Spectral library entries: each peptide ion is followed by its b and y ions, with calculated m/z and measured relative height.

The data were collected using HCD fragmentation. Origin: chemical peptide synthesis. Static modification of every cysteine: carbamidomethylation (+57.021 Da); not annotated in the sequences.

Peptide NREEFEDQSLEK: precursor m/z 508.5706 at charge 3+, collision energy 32
- 147.113[120] y1+
- 265.122[30] b4++
- 271.151[70] b2+
- 276.155[140] y2+
- 389.239[90] y3+
- 400.194[110] b3+
- 403.177[10] b6++
- 476.271[270] y4+
- 529.237[1000] b4+
- 604.330[130] y5+
- 676.305[460] b5+
- 719.357[410] y6+
- 805.348[110] b6+
- 848.400[150] y7+
- 920.374[50] b7+
- 995.468[10] y8+

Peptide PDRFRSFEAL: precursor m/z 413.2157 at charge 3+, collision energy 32
- 132.102[220] y1+
- 203.139[30] y2+
- 336.682[30] b5++
- 380.198[50] b6++
- 453.733[120] b7++
- 518.254[1000] b8++
- 553.773[180] b9++

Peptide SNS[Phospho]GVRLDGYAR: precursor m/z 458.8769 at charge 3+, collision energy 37
- 175.119[730] y1+
- 202.082[150] b2+
- 246.156[250] y2+
- 409.219[90] y3+
- 425.730[300] y7++
- 466.241[1000] y4+
- 475.264[260] y8++
- 503.775[610] y9++
- 581.268[390] y5+
- 694.352[290] y6+

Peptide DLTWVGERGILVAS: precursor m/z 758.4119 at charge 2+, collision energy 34
- 106.050[140] y1+
- 177.087[430] y2+
- 229.118[540] b2+
- 276.155[70] y3+
- 330.166[510] b3+
- 389.239[30] y4+
- 479.243[10] b8++
- 507.754[70] b9++
- 516.245[80] b4+
- 564.296[50] b10++
- 615.314[60] b5+
- 620.838[20] b11++
- 715.446[80] y7+
- 844.489[70] y8+
- 901.510[1000] y9+
- 957.479[60] b8+
- 1000.579[540] y10+
- 1014.500[320] b9+
- 1127.584[530] b10+
- 1186.658[220] y11+
- 1240.668[660] b11+
- 1287.706[90] y12+
- 1339.737[150] b12+

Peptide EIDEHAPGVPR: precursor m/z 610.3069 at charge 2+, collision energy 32
- 175.119[30] y1+
- 243.134[30] b2+
- 272.172[140] y2+
- 358.161[30] b3+
- 367.209[140] y7++
- 371.240[10] y3+
- 428.262[50] y4+
- 431.730[60] y8++
- 487.203[20] b4+
- 489.244[140] y9++
- 525.314[1000] y5+
- 545.786[50] y10++
- 596.352[490] y6+
- 624.262[140] b5+
- 695.299[150] b6+
- 733.410[210] y7+
- 862.453[60] y8+
- 948.442[20] b9+
- 977.480[160] y9+

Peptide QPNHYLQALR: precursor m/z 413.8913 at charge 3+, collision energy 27
- 175.119[240] y1+
- 288.203[160] y2+
- 300.695[20] y5++
- 359.240[690] y3+
- 377.188[20] b6++
- 382.227[20] y6++
- 450.756[50] y7++
- 477.220[10] b4+
- 487.299[1000] y4+
- 507.778[40] y8++
- 556.304[40] y9++
- 600.383[430] y5+
- 753.368[40] b6+
- 763.446[120] y6+

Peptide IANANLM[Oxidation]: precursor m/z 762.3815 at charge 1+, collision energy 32
- 166.053[740] y1+
- 185.128[220] b2+
- 279.137[920] y2+
- 299.171[1000] b3+
- 370.208[480] b4+
- 393.180[370] y3+
- 464.217[130] y4+
- 484.251[730] b5+
- 578.260[90] y5+
- 597.336[360] b6+
- 649.297[50] y6+

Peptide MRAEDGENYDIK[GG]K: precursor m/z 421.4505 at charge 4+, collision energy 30
- 147.113[610] y1+
- 244.618[80] b4++
- 288.149[490] b2+
- 302.131[210] b5++
- 359.186[280] b3+
- 389.251[850] y2+
- 390.716[110] y5++
- 488.229[790] b4+
- 502.335[570] y3+
- 512.259[140] y7++
- 603.255[720] b5+
- 617.362[820] y4+
- 660.277[1000] b6+
- 698.323[920] y11++
- 780.425[360] y5+
- 789.320[640] b7+
- 894.468[110] y6+
- 903.362[380] b8+

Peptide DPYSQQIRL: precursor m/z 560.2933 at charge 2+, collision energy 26
- 132.102[20] y1+
- 213.087[310] b2+
- 288.203[220] y2+
- 329.206[20] y5++
- 376.150[230] b3+
- 401.287[130] y3+
- 454.253[110] y7++
- 463.182[120] b4+
- 494.746[160] b8++
- 502.780[400] y8++
- 529.346[230] y4+
- 591.241[40] b5+
- 657.404[370] y5+
- 719.299[60] b6+
- 744.436[1000] y6+
- 832.384[70] b7+
- 907.500[520] y7+
- 1004.552[10] y8+